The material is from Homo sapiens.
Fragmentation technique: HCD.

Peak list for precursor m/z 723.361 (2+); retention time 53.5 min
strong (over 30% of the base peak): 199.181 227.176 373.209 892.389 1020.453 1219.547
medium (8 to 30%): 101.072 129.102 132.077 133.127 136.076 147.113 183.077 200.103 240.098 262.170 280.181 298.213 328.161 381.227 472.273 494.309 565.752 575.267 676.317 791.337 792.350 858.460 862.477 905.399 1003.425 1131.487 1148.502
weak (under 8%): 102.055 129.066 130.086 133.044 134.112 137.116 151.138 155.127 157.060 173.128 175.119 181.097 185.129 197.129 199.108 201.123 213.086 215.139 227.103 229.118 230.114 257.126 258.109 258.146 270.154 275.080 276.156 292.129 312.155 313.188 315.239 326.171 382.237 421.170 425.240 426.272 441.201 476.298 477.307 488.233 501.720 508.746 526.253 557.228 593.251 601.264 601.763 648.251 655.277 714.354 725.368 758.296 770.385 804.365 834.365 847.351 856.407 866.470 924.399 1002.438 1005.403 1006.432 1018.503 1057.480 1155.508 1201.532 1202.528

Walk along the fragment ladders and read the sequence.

The precursor has m/z 723.361 and charge 2+, which gives a neutral mass of 1444.707 Da.

The y ions, taken from the C-terminus, build up from water plus a proton (19.018):
y1 147.113: +128.095 = K
y2 276.156: +129.043 = E
y3 373.209: +97.053 = P
y4 488.233: +115.024 = D
y5 575.267: +87.034 = S
y6 676.317: +101.050 = T
y7 791.337: +115.020 = D
y8 892.389: +101.052 = T
y9 1020.453: +128.064 = Q
y10 1148.502: +128.049 = Q
y11 1219.547: +71.045 = A
Subtract the last y ion from the whole peptide (MH+): 226.17 = maybe L/I + L/I

Beginning at a proton (1.007), read the b ions from the N-terminus:
b2 227.176: +226.169 = maybe L/I + L/I
b3 298.213: +71.037 = A
b4 426.272: +128.059 = Q

From these steps alone: [gap 226.169]AQQTDTSDPEK.

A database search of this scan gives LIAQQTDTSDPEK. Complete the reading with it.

226.169 Da is LI, whose residues add up to 226.168.
The whole peptide comes to 1444.705 Da, against 1444.707 measured.

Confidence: 0.99
Interpreted peaks: 199.181 a_2; 373.209 y_3; 1219.547 y_11; 227.176 b_2; 892.389 y_8; 1020.453 y_9; 200.103 int. AQ; 1003.425 y_9-17; 676.317 y_6; 1131.487 y_10-17; 791.337 y_7; 1148.502 y_10; 147.113 y_1; 101.072 Q immonium; 565.752 y_10-18^2; 298.213 b_3; 328.161 int. AQQ; 575.267 y_5; 129.102 y_1-18; 227.103 int. PE; 488.233 y_4; 1002.438 y_9-18; 276.156 y_2; 1202.528 y_11-17; 185.129 int. IA; 426.272 b_4; 501.720 y_9-18^2; 213.086 int. DP; 258.146 y_2-18; 102.055 E immonium; 130.086 y_1-17; 230.114 int. QT; 1201.532 y_11-18; 714.354 precursor-18^2; 199.108 int. PE-28; 257.126 int. QQ; 313.188 int. IAQ; 601.763 y_11-17^2